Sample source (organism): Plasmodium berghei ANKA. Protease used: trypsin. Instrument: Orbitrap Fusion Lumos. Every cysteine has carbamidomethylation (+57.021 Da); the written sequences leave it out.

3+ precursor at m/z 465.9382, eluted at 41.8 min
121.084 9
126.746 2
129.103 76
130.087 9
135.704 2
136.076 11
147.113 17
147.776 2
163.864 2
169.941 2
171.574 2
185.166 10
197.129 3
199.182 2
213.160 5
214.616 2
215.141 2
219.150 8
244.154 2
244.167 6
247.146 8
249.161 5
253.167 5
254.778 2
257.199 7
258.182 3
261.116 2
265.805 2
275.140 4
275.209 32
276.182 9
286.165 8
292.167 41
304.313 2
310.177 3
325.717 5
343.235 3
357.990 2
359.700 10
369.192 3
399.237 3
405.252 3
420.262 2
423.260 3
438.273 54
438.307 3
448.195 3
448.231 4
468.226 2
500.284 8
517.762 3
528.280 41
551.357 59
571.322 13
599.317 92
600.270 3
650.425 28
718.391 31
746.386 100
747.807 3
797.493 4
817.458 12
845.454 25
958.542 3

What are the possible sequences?
LREEAFVIYKK
Estimated confidence: near certain, 99%

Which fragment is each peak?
{"y1-H2O": 129.103, "y1-NH3": 130.087, "Imm-Y": 136.076, "y1": 147.113, "int. VI-CO": 185.166, "int. VI": 213.160, "int. FV-CO": 219.150, "int. FV": 247.146, "b2-NH3": 253.167, "y2-H2O": 257.199, "y2-NH3": 258.182, "y2": 275.209, "y4++": 276.182, "int. YK": 292.167, "y5++": 325.717, "b3": 399.237, "int. IYK": 405.252, "y3-H2O": 420.262, "y3": 438.273, "a4": 500.284, "b4": 528.280, "y4": 551.357, "a5": 571.322, "b5": 599.317, "y5": 650.425, "a6": 718.391, "b6": 746.386, "y6": 797.493, "a7": 817.458, "b7": 845.454, "b8": 958.542}

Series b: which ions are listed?
b3, b4, b5, b6, b7 and b8.